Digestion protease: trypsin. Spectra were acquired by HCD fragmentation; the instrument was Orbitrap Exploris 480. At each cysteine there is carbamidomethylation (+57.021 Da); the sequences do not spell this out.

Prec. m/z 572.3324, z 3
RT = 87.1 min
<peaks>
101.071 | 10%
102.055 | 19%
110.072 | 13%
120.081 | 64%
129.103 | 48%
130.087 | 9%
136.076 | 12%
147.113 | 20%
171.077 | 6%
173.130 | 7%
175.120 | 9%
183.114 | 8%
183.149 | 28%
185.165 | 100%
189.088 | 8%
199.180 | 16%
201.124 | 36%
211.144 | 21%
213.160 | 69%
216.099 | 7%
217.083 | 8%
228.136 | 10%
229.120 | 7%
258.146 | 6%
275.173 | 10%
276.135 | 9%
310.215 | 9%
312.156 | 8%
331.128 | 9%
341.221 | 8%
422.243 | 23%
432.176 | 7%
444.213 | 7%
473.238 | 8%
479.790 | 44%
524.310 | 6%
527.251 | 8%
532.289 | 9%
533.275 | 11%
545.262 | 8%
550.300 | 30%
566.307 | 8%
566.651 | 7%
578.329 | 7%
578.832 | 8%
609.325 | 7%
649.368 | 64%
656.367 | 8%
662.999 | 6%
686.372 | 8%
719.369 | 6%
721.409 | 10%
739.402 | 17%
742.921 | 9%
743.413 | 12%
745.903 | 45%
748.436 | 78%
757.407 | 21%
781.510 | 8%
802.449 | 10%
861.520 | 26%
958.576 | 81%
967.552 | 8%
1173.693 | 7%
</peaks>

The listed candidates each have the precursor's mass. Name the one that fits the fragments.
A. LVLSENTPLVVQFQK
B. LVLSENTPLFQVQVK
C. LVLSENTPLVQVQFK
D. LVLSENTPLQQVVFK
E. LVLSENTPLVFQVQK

Best fit: A
The b and y ions that match come to 13 for A, 9 for B, 11 for C, 9 for D and 11 for E.

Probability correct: 0.99
Peak identities:
185.165 → a2
958.576 → y8
748.436 → y6
213.160 → b2
649.368 → y5
120.081 → Imm-F
129.103 → y1-H2O
479.790 → y8++
201.124 → internal-LS
550.300 → y4
183.149 → internal-PL-CO
861.520 → y7
422.243 → y3
211.144 → internal-PL
757.407 → b7
147.113 → y1
102.055 → Imm-E
739.402 → b7-H2O
533.275 → y4-NH3
101.071 → Imm-Q
275.173 → y2
228.136 → internal-VQ
130.087 → y1-NH3
310.215 → internal-PLV
331.128 → internal-SEN
532.289 → y4-H2O
276.135 → internal-QF
656.367 → b6
686.372 → y12-H2O++
967.552 → b9
189.088 → internal-SE-CO
578.832 → y10-H2O++ isotope
217.083 → internal-SE
183.114 → internal-LS-H2O
444.213 → internal-LSEN
216.099 → internal-NT
578.329 → y10-H2O++
173.130 → internal-LS-CO
432.176 → internal-SENT
566.651 → precursor-NH3+++
258.146 → y2-NH3
524.310 → b5-H2O